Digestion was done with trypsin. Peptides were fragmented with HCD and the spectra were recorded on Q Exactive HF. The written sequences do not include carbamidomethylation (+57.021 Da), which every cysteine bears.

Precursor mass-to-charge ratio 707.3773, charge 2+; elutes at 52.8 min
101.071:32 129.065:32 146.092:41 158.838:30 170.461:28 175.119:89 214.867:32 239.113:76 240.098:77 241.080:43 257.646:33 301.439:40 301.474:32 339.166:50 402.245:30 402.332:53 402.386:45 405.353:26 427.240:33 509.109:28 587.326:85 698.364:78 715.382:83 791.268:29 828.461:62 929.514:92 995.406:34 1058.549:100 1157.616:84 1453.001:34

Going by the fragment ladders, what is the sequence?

Converting the precursor at m/z 707.3773 (2+) to neutral mass gives 1412.740 Da.

y series, C-terminal end first, starting from the mass of water plus a proton (19.018):
y1 175.119: +156.101 = R
y3 402.245: +227.126 = a gap consistent with A + R, or L/I + N, or Q + V
y5 587.326: +185.081 = a gap consistent with A + N, or G + Q
y6 715.382: +128.056 = Q
y7 828.461: +113.079 = L/I
y8 929.514: +101.053 = T
y9 1058.549: +129.035 = E
y10 1157.616: +99.067 = V
What remains between the final y ion and the whole peptide (MH+)? 256.13 = a mass that would fit Q + Q

These steps get as far as (256.13 Da)VETLQ(185.081 Da)(227.126 Da)R, leaving the gaps open. Any L could be I.

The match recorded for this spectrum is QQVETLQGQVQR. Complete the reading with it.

256.13 = QQ (calculated 256.117)
185.081 = GQ (calculated 185.080)
227.126 = VQ (calculated 227.127)
Its calculated mass is 1412.737 Da, and the precursor gives 1412.740.

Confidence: 99%
Annotation:
a(1) 101.071
y(1) 175.119
b(2)-H2O 239.113
b(2)-NH3 240.098
b(3)-NH3 339.166
y(3) 402.245
y(5) 587.326
p-H2O++ 698.364
y(6) 715.382
y(7) 828.461
y(8) 929.514
y(9) 1058.549
y(10) 1157.616